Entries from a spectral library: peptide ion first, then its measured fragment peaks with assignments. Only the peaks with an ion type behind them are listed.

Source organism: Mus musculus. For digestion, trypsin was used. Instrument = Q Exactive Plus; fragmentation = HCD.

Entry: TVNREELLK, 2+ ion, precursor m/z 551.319
84.045|16% [E-H2O immonium];
84.082|39% [K-NH3 immonium];
86.097|100% [L/I immonium];
102.056|21% [E immonium];
129.103|67% [y1-H2O];
130.087|46% [y1-NH3];
147.113|88% [y1];
173.129|27% [a2];
201.124|12% [b2];
260.197|23% [y2];
729.353|46% [b6];
842.430|60% [b7];
901.512|13% [y7];
955.522|45% [b8]
Confidence in the match: almost certain, 99%